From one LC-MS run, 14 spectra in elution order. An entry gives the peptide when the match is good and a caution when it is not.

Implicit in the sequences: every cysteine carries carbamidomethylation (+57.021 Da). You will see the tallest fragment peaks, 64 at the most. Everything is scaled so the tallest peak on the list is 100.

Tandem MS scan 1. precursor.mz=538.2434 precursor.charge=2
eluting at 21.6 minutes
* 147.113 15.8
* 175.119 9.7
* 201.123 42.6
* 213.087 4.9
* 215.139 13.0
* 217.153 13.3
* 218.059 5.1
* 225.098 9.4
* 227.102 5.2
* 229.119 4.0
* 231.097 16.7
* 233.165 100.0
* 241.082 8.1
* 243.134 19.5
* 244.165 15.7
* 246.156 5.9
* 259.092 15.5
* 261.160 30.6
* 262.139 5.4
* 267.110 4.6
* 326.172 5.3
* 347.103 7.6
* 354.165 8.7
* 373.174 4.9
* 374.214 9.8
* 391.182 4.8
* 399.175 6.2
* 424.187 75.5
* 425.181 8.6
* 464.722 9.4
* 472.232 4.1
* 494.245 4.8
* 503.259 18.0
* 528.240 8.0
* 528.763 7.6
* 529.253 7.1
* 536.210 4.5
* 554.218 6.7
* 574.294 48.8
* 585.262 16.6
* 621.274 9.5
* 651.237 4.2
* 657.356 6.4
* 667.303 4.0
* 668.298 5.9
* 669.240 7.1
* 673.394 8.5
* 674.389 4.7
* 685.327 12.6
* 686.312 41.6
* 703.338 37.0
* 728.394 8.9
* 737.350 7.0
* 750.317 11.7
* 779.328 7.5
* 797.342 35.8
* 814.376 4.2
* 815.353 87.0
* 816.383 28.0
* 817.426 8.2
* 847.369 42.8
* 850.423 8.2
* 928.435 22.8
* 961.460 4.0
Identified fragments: y1 at 147.113, a2 at 201.123, b2 at 229.119, b3 at 326.172, y7(2+) at 424.187, y5 at 621.274, y6 at 750.317, y7 at 847.369
Proposed sequence: DIPEEESEK (confidence 0.98)
Modified residues: none | Calculated monoisotopic mass: 1074.4717 Da | Source protein: Interferon-induced GTP-binding protein Mx1 (MX1, P79135) | Order taken from the database: D1-I2, E5-E8

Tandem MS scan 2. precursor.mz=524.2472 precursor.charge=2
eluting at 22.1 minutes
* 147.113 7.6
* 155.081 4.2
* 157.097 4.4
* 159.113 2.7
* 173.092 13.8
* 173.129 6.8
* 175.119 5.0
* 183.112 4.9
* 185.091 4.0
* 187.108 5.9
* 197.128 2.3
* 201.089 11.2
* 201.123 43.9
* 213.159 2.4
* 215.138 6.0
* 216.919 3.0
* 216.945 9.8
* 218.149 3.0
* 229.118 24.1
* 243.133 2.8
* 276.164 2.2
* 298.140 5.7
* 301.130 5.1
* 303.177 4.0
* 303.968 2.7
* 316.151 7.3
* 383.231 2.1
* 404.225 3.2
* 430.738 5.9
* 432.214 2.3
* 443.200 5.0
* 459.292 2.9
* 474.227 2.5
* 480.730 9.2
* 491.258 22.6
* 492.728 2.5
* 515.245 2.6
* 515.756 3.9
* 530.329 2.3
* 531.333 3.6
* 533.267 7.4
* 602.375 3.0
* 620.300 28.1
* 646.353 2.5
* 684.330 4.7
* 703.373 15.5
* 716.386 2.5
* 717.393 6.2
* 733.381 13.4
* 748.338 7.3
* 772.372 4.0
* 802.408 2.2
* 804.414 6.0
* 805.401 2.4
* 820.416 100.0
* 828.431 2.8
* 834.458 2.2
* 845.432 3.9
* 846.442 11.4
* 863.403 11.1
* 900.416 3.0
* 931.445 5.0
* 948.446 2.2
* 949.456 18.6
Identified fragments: a2 at 157.097, y1 at 175.119, b2 at 185.091, y2 at 303.177, y8(2+) at 480.730, parent-18(2+) at 515.245, y4 at 533.267, y5 at 646.353, y6 at 703.373, y7 at 863.403
Proposed sequence: SPCGLTEQR (confidence 0.90)
Modified residues: only the fixed ones | Calculated monoisotopic mass: 1046.4815 Da | Source protein: Microtubule associated protein 1A (MAP1A, A0A3Q1M9Z4) | Order taken from the database: T6-E7
Likely co-fragmented peptide: VESLESQTR (2+, m/z 524.77): b2 at 229.118, y2 at 276.164, b3 at 316.151, y3 at 404.225, y4 at 491.258, y5 at 620.300, y6 at 733.381, y7 at 820.416, y8 at 949.456

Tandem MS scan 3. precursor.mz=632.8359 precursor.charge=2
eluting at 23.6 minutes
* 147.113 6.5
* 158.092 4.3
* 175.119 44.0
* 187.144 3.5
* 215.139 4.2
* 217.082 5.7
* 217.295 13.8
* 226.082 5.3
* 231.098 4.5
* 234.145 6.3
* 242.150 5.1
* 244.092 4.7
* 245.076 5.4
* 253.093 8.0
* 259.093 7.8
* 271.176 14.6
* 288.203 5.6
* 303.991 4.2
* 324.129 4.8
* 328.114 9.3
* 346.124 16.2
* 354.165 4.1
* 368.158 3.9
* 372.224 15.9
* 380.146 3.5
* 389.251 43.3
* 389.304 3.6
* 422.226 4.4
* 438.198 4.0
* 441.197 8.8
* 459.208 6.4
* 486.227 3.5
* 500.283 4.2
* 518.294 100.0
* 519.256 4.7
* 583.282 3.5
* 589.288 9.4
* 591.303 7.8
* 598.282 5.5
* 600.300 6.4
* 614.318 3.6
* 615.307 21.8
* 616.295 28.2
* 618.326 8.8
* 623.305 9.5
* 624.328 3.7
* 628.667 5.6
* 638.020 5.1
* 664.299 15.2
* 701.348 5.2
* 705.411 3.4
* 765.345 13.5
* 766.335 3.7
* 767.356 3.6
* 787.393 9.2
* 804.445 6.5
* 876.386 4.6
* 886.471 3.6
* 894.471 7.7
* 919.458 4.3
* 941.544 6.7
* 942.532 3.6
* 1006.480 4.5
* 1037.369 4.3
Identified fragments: y1 at 147.113, b2 at 253.093, b3 at 324.129, y4 at 422.226, parent-17(2+) at 624.328, y7 at 705.411, y9 at 941.544
Proposed sequence: DHAHVLAVSSTK (confidence 0.90)
Modified residues: none | Calculated monoisotopic mass: 1263.6571 Da | Source protein: 3-oxoacyl-[acyl-carrier-protein] synthase, mitochondrial (OXSM, Q0VCA7) | Order taken from the database: D1-H2, H4-V5, L6-V8, S9-T11

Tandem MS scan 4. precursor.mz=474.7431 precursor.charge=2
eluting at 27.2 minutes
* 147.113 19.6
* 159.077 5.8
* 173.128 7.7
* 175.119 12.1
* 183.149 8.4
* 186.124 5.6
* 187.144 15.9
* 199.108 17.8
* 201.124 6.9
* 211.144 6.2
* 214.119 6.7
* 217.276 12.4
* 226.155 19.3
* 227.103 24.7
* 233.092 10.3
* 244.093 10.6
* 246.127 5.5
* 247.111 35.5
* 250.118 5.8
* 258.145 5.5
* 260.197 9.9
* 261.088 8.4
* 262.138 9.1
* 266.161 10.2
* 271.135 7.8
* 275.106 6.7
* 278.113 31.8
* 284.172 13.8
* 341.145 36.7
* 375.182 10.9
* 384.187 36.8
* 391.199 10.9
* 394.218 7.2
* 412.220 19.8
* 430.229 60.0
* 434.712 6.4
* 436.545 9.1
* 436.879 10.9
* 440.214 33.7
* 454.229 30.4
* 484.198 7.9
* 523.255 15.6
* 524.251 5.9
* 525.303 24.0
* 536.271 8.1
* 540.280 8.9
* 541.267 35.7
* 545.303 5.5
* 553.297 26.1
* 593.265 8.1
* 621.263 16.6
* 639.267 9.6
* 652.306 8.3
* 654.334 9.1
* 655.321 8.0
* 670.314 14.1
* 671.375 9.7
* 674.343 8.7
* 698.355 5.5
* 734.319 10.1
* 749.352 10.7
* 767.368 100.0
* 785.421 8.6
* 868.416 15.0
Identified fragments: a2 at 250.118, b2-17 at 261.088, y5-17(2+) at 271.135, b2 at 278.113, b3 at 391.199, y4-18 at 412.220, y4 at 430.229, y5-18 at 540.280, y5-17 at 541.267, y6 at 671.375, y7 at 785.421
Proposed sequence: YNLQPKGE (confidence 0.95)
Modified residues: none | Calculated monoisotopic mass: 947.4712 Da | Source protein: PGM2 protein (PGM2, A6QQ11) | Order taken from the database: P5-E8

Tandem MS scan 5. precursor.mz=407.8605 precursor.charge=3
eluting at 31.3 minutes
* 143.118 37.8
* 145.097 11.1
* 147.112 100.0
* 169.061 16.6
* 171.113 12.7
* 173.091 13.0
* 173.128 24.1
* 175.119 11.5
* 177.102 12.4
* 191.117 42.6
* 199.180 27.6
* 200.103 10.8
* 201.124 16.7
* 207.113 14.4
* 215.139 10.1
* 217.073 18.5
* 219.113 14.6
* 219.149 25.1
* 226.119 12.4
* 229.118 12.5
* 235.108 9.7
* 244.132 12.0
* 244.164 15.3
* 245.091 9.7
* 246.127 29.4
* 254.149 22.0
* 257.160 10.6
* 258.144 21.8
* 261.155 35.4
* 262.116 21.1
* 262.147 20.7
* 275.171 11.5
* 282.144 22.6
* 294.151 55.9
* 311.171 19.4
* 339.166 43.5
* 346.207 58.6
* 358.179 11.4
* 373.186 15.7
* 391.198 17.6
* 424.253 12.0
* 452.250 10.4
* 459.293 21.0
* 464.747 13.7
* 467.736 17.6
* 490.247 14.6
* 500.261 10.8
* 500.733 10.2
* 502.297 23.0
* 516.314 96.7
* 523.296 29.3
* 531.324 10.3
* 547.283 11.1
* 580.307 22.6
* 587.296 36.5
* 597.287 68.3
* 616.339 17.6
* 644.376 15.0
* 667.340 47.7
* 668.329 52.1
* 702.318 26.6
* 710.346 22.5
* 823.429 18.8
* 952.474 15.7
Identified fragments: y1 at 175.119, a2 at 219.149, y2 at 262.147, y4 at 500.261, y6 at 702.318
Proposed sequence: FVCISDTHSR (confidence 0.85)
Modified residues: only the fixed ones | Calculated monoisotopic mass: 1220.5608 Da | Source protein: Metallophosphoesterase MPPED2 (MPPED2, A5PJ77) | Order taken from the database: F1-I4, S5-D6, T7-H8
Likely co-fragmented peptide: ATVELYEDRK (3+, m/z 408.55): y1 at 147.112, b2 at 173.091, y4 at 547.283, y5 at 710.346, y6 at 823.429, y7 at 952.474

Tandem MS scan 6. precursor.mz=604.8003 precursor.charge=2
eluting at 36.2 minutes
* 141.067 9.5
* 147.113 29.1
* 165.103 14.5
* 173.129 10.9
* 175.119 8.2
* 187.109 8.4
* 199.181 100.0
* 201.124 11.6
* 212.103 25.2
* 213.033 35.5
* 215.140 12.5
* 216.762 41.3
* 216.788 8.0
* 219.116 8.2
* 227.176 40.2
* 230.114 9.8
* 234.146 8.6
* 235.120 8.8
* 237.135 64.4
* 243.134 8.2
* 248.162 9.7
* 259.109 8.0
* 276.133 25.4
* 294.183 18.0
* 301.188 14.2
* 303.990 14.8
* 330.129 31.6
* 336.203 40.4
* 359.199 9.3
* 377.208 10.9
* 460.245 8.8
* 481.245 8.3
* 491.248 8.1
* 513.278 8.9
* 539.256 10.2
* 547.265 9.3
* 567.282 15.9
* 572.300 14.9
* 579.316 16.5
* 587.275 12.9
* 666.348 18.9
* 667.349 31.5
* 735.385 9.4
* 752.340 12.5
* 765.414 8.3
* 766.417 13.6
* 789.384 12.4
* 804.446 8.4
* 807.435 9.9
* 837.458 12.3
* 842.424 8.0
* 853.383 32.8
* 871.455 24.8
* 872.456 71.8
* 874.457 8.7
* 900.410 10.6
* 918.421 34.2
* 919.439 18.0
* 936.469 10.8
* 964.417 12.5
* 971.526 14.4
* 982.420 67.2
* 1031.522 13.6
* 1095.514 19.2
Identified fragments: y1 at 147.113, a2 at 199.181, b2 at 227.176, y3-18 at 359.199, y3 at 377.208, y9-18(2+) at 539.256, y5-18 at 587.275, y6 at 752.340, y7-64 at 789.384, y7 at 853.383, y8-18 at 964.417, y8 at 982.420, y9 at 1095.514
Proposed sequence: ILETM(ox)PMTEK (confidence 0.55); ILETMPM(ox)TEK (confidence 0.45)
Source protein: Acyl-CoA-binding domain-containing protein 5 (ACBD5, P07106)

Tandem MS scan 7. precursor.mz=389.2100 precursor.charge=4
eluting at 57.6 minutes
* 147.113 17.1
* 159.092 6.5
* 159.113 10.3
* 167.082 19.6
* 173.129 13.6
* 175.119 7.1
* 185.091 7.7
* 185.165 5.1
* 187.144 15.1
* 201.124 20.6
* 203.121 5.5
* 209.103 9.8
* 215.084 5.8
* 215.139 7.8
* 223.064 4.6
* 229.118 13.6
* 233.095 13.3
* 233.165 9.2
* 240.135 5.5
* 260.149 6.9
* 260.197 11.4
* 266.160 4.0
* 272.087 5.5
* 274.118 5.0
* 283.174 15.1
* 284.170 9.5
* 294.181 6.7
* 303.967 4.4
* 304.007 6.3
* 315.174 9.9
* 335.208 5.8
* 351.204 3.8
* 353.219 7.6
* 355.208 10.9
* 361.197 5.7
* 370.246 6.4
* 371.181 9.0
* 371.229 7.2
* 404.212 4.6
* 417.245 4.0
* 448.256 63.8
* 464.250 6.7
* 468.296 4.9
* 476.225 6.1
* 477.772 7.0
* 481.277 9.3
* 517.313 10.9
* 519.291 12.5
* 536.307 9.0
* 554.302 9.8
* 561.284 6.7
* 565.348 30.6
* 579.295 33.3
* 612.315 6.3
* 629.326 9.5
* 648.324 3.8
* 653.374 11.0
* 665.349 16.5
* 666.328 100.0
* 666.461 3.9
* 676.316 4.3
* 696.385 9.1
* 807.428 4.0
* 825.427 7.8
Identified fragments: y1 at 147.113, b2-18 at 240.135, y2-18 at 266.160, y5(2+) at 283.174, y2 at 284.170, b3-18 at 353.219, y3 at 355.208, int. KLQ at 370.246, b3 at 371.229, y7-18(2+) at 404.212, y4 at 468.296, b4-18 at 481.277, y5 at 565.348, b5-18 at 612.315, y6 at 696.385, y7 at 825.427
Proposed sequence: EKLQMVEMPLAHK (confidence 0.99)
Modified residues: none | Calculated monoisotopic mass: 1552.8106 Da | Source protein: Serpin H1 (SERPINH1, Q2KJH6) | Order taken from the database: E1-L3, Q4-V6
Likely co-fragmented peptide: ISMPGFK (2+, m/z 390.21): b2 at 201.124, y2 at 294.181, y3 at 351.204, y4 at 448.256, y5 at 579.295, y6 at 666.328

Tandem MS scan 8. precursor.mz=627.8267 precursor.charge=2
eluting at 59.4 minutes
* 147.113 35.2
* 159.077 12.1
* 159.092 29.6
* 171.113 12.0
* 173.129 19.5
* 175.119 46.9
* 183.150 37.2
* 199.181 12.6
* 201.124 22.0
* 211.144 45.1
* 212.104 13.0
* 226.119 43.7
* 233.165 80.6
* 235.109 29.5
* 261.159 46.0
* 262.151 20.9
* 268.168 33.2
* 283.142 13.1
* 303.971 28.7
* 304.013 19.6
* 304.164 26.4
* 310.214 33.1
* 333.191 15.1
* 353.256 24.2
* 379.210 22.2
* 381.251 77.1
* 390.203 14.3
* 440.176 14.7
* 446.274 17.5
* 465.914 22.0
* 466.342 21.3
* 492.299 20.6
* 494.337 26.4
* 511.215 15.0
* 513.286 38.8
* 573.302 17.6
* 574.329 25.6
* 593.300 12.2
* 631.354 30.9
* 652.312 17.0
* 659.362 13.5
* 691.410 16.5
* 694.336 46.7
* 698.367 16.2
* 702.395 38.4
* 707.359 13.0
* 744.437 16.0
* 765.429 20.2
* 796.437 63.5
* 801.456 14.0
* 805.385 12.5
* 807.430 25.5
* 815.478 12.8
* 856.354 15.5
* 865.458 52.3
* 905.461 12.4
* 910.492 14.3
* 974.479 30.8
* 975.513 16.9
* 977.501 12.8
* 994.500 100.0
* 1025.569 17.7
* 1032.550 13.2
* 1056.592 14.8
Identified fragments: y1 at 175.119, a2 at 233.165, b2 at 261.159, y2 at 262.151, y3 at 333.191, b3 at 390.203, y4 at 446.274, y5 at 574.329, y6 at 702.395, y7 at 865.458, b8-18 at 975.513, y8 at 994.500
Proposed sequence: FLEYQQLASR (confidence 0.99)
Modified residues: none | Calculated monoisotopic mass: 1253.6404 Da | Source protein: WDFY family member 4 (WDFY4, F1MG90) | Order taken from the database: F1-L2

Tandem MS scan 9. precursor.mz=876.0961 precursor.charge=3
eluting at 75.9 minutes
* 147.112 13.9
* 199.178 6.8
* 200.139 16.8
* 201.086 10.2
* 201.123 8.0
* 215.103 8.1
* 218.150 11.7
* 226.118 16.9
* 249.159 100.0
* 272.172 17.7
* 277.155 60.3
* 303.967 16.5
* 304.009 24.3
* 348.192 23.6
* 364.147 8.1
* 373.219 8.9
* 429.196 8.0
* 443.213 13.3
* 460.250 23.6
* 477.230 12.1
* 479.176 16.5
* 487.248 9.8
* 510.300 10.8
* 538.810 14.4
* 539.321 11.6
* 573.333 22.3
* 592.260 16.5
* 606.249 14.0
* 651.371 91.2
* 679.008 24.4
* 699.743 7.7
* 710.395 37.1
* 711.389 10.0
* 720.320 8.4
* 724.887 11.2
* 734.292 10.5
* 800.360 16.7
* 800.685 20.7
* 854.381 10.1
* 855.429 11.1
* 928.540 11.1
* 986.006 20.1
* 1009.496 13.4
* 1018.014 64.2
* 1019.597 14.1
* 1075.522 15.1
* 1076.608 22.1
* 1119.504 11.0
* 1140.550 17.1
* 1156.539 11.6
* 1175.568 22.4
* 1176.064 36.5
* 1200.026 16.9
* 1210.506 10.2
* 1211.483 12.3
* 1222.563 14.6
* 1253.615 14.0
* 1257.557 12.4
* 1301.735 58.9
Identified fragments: int. AE at 201.086, int. LS at 201.123, int. PGA at 226.118, a2 at 249.159, y2 at 272.172, b2 at 277.155, b3 at 348.192, int. YAE at 364.147, y3 at 373.219, y4 at 460.250, b4 at 477.230, int. YAED at 479.176, y9(2+) at 510.300, y10(2+) at 538.810, y5 at 573.333, b5 at 592.260, y13(2+) at 651.371, y6 at 710.395, y14(2+) at 724.887, int. PNNNFM(ox) at 734.292, y16(2+) at 855.429, y19-64(2+) at 986.006, y19-17(2+) at 1009.496, y19(2+) at 1018.014, y9 at 1019.597, y20(2+) at 1075.522, y10 at 1076.608, y22(2+) at 1175.568, y22(2+) iso1 at 1176.064, y13 at 1301.735
Proposed sequence: IYAEDPNNNFM(ox)PGAGPLVHLSTPR (confidence 0.99)
Modified residues: oxidation on M11 | Calculated monoisotopic mass: 2625.2646 Da | Source protein: Methylcrotonoyl-CoA carboxylase subunit alpha, mitochondrial (MCCC1, E1BGC1) | Order taken from the database: I1-Y2, P6-N8, N9-F10, P12-A14, P16-V18, P23-R24

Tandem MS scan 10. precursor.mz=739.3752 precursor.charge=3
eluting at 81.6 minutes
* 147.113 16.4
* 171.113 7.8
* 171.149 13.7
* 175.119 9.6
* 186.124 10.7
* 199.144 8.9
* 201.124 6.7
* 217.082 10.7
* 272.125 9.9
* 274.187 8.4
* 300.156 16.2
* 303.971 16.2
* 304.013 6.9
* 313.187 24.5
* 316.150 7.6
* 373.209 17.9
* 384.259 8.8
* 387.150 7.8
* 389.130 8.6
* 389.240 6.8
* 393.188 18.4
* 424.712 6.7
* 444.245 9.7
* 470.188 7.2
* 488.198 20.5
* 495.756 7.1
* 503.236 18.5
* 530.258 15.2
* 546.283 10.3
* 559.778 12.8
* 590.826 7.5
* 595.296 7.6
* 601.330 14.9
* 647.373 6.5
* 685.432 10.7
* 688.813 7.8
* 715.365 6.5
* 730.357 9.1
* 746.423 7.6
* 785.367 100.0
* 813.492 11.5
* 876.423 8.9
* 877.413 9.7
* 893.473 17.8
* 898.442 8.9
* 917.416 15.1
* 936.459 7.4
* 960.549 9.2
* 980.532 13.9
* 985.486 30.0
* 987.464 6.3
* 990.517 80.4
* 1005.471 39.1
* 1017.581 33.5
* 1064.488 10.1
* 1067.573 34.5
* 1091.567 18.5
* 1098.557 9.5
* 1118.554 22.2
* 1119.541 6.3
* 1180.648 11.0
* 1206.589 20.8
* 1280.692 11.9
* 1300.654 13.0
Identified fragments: y1 at 147.113, y3 at 373.209, y7(2+) at 393.188, y4 at 444.245, b9(2+) at 503.236, b10(2+) at 559.778, y7 at 785.367, b8 at 876.423, y8 at 898.442, y9 at 985.486, b9-18 at 987.464, b9 at 1005.471, y10 at 1098.557, b10 at 1118.554, b12-18 at 1300.654
Proposed sequence: EEHVQGPVELLSIPEDAPEK (confidence 0.90)
Modified residues: none | Calculated monoisotopic mass: 2215.1008 Da | Source protein: ESF1 nucleolar pre-rRNA processing protein homolog (ESF1, A0AAA9TQ21) | Order taken from the database: E1-V8, P14-D16, P18-E19
Likely co-fragmented peptide: GDVDTPFEEVLEK (2+, m/z 739.36): b3 at 272.125, b4 at 387.150, y3 at 389.240, b5 at 488.198, y8 at 990.517, y9 at 1091.567, y10 at 1206.589

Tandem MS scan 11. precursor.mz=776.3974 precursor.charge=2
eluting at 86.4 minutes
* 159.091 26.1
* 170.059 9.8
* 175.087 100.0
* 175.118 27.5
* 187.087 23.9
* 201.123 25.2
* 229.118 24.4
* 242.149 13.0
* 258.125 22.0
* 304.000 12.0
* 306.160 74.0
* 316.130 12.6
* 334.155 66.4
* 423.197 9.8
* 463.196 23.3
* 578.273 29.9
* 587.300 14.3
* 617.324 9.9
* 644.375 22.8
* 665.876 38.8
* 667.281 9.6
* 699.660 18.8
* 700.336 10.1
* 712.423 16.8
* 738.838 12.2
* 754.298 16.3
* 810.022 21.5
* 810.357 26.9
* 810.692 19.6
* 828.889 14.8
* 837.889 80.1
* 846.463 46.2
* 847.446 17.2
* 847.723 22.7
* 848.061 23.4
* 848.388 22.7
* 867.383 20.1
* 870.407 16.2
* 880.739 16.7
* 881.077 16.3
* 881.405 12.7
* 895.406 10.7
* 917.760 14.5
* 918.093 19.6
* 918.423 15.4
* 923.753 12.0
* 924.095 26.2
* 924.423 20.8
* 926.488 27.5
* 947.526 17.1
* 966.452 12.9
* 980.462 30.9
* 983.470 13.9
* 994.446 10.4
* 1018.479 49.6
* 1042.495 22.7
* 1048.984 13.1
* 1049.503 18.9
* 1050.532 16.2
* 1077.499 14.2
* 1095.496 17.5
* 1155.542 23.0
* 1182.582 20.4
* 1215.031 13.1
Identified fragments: y7 at 846.463, b9 at 918.423, y8 at 947.526
Proposed sequence: STESSLTPDLLNFK (confidence 0.60)

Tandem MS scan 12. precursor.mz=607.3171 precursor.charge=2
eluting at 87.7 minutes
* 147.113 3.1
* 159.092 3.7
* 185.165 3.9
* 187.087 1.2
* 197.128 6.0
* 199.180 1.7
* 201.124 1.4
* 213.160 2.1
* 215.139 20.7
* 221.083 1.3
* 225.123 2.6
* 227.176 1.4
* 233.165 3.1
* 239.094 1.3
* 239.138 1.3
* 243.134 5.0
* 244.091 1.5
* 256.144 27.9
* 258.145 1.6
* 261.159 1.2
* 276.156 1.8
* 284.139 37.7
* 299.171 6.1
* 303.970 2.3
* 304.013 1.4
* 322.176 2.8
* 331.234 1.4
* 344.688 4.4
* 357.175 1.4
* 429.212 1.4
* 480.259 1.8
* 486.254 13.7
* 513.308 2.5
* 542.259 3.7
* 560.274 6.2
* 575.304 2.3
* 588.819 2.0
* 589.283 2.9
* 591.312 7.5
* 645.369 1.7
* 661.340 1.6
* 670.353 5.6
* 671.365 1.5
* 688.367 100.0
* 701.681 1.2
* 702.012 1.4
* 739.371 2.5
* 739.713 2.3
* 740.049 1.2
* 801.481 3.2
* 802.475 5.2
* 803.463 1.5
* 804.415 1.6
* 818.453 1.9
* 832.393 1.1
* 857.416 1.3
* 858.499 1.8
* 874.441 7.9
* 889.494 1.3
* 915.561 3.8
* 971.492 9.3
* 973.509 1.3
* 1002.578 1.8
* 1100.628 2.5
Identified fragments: y1 at 147.113, Imm-W at 159.092, a2 at 215.139, b2-18 at 225.123, b2 at 243.134, int. PW-28 at 256.144, y2-18 at 258.145, y2 at 276.156, int. PW at 284.139, b3-18 at 322.176, y6(2+) at 344.688, y7-17(2+) at 429.212, y8(2+) at 486.254, int. PPAFE at 542.259, y5 at 591.312, y6-18 at 670.353, y6 at 688.367, y7-17 at 857.416, y7 at 874.441, y8 at 971.492
Proposed sequence: ELPWPPAFEK (confidence 0.99)
Modified residues: none | Calculated monoisotopic mass: 1212.6179 Da | Source protein: Dipeptidyl peptidase 3 (DPP3, A0AAA9T7D8) | Order taken from the database: E1-L2, P6-F8

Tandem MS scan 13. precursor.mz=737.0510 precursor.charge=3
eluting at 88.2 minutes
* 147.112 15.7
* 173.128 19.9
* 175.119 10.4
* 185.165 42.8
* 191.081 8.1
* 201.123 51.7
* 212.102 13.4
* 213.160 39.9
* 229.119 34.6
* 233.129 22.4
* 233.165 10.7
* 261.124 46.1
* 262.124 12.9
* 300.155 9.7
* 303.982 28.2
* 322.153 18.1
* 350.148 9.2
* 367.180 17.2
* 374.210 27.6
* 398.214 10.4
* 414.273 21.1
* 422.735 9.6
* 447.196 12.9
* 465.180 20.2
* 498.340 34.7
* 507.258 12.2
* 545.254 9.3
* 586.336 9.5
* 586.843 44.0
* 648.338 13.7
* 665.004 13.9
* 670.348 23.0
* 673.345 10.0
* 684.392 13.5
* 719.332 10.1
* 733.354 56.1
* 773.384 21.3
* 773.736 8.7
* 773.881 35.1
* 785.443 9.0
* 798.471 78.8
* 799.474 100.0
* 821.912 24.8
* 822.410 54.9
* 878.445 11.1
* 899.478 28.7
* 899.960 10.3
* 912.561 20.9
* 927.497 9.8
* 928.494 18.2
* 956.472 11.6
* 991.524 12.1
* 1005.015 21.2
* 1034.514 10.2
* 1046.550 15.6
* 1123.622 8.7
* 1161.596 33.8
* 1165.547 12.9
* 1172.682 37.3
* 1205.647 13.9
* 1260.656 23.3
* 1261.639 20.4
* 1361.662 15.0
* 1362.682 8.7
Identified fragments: y1 at 147.112, a2 at 173.128, b2 at 201.123, y6(2+) at 367.180, y4 at 507.258, b13-18(2+) at 673.345, y6 at 733.354, y16(2+) at 899.478, b17-17(2+) at 899.960, b9-18 at 927.497, b9-17 at 928.494, y17(2+) at 956.472, y18(2+) at 1005.015, y9 at 1034.514, y10 at 1165.547, y12 at 1361.662
Proposed sequence: LSPNSLVHPVMSTLPELSCK (confidence 0.90)
Modified residues: only the fixed ones | Calculated monoisotopic mass: 2208.1283 Da | Source protein: LIM domain-containing protein 1 (LIMD1, G5E5X0) | Order taken from the database: L1-S2, S5-H8, P9-V10, S12-L14, P15-E16, L17-C19

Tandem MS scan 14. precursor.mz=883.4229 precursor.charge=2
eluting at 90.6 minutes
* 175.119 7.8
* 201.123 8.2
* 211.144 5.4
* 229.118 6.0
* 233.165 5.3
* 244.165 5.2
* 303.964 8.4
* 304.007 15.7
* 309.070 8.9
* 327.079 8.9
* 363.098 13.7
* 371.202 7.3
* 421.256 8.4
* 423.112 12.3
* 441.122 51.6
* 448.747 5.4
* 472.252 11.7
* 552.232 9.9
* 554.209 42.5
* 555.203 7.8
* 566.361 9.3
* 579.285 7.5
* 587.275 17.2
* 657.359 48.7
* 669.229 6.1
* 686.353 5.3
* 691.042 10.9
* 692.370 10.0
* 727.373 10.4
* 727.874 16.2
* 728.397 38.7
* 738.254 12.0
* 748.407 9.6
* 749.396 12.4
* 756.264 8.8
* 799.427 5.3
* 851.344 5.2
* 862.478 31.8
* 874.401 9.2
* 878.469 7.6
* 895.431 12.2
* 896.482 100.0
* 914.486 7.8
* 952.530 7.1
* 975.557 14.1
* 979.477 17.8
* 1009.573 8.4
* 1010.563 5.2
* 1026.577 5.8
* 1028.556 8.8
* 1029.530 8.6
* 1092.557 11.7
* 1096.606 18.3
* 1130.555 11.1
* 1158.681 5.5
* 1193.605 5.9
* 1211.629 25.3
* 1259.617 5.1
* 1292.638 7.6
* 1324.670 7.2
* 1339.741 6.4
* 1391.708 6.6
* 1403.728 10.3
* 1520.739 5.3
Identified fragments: b3 at 363.098, y4 at 552.232, b8 at 874.401, y8 at 979.477, y9-64 at 1028.556, y9 at 1092.557, y12-64 at 1339.741, y12 at 1403.728
Proposed sequence: CSDPTLLSNLLEEM(ox)K (confidence 0.90)
Modified residues: oxidation on M14 | Calculated monoisotopic mass: 1764.8274 Da | Order taken from the database: C1-D3, P4-L6, N9-L11, E12-K15
Likely co-fragmented peptide: HNVEVLGILSDDVETDSVAPGENLK (3+, m/z 884.11): b5 at 579.285, y6 at 657.359, b6 at 692.370, y7 at 728.397, b7 at 749.396, b8 at 862.478, b9 at 975.557, y12 at 1259.617, b13 at 1391.708

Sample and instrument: The specimen is from Bos taurus. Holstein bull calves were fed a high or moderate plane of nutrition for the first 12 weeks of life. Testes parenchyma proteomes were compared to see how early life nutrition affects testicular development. Sample conditions: material: testes parenchyma. Peptides were generated by digestion with trypsin. The mass spectrometer used was Q Exactive, with HCD as the fragmentation method.